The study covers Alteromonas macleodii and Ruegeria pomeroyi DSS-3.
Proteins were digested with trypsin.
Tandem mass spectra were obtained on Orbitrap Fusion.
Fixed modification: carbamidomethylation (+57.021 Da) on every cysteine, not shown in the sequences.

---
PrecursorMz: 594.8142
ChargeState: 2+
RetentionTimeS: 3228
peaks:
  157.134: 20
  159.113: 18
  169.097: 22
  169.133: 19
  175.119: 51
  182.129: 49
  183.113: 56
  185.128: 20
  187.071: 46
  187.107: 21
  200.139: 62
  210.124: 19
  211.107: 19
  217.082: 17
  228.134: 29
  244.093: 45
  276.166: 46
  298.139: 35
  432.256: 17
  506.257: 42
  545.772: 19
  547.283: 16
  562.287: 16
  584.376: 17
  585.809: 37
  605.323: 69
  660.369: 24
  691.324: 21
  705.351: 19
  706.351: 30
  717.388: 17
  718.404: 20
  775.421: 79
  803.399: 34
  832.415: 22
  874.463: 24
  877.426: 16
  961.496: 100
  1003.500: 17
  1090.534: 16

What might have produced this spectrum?
- QVGEGIVTETR 0.99

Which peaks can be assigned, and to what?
{"175.119": "y1", "187.071": "GE internal", "200.139": "a2", "210.124": "b2-18", "211.107": "b2-17", "228.134": "b2", "244.093": "GEG internal", "276.166": "y2", "506.257": "y4", "585.809": "precursor-18^2+", "605.323": "y5", "718.404": "y6", "775.421": "y7", "961.496": "y9"}

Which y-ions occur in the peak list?
y1, y2, y4, y5, y6, y7 and y9.

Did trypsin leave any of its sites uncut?
It has none.